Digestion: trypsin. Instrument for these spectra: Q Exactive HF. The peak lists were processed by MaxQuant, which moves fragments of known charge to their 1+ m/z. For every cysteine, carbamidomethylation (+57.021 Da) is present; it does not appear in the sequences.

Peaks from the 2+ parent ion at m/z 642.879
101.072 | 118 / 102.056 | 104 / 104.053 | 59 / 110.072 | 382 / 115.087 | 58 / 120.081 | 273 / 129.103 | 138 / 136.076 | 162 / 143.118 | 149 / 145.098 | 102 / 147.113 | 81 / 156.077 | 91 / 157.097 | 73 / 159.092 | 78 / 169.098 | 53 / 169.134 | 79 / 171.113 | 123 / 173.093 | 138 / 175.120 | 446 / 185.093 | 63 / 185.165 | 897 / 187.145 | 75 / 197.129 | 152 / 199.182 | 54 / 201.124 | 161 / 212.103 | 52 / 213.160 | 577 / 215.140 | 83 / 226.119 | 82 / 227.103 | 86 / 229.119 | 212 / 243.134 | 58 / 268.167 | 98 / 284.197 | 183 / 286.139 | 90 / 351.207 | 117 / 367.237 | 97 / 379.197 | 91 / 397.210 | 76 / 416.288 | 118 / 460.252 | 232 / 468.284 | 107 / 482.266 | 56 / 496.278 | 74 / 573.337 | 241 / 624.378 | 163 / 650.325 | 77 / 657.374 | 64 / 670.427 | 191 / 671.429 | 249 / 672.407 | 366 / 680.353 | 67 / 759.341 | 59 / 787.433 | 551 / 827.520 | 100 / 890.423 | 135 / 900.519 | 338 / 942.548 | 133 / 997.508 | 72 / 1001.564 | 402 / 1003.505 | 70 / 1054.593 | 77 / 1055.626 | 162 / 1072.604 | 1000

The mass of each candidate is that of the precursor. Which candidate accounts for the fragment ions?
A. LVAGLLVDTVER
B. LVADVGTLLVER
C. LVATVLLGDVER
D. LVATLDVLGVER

Option: D; peptide: LVATLDVLGVER.

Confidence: almost certain, 99%
Peak annotations: 1072.604 = y(10), 185.165 = a(2), 213.160 = b(2), 787.433 = y(7), 175.120 = y(1), 1001.564 = y(9), 672.407 = y(6), 900.519 = y(8), 573.337 = y(5), 460.252 = y(4), 229.119 = LD internal, 284.197 = b(3), 201.124 = LD-CO internal, 197.129 = TL-H2O internal, 143.118 = VA-CO internal, 173.093 = AT internal, 129.103 = GV-CO internal, 171.113 = VA internal, 102.056 = Imm-E, 145.098 = AT-CO internal, 367.237 = b(4)-H2O, 286.139 = GVE internal, 215.140 = TL internal, 1054.593 = y(10)-H2O, 187.145 = TL-CO internal, 157.097 = GV internal